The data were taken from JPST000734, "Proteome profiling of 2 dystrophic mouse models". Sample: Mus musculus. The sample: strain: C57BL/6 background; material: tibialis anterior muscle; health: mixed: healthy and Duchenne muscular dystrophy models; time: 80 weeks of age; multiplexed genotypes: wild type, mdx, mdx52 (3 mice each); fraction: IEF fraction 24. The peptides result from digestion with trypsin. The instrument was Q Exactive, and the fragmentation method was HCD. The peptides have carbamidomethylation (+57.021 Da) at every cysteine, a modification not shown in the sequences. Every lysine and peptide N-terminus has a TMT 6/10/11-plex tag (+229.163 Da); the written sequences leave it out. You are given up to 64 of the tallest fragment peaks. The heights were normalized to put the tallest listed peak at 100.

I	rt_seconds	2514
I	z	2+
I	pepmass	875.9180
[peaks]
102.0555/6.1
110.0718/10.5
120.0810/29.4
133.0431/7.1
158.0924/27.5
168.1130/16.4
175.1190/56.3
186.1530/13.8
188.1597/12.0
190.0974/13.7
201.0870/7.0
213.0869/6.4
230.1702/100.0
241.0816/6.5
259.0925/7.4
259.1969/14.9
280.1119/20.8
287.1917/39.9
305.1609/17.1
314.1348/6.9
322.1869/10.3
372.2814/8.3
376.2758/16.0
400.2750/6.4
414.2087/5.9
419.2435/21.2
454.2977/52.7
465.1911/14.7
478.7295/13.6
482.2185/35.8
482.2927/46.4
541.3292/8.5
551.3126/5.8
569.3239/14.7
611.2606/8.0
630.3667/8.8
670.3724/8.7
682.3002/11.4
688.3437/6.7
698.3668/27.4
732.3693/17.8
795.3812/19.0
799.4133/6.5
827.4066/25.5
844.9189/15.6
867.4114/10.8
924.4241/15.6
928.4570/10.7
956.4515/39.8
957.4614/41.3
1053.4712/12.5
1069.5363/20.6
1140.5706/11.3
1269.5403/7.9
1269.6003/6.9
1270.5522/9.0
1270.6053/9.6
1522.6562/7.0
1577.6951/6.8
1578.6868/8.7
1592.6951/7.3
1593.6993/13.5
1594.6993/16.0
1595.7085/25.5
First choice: none found
Precursor neutral mass: 1749.821 Da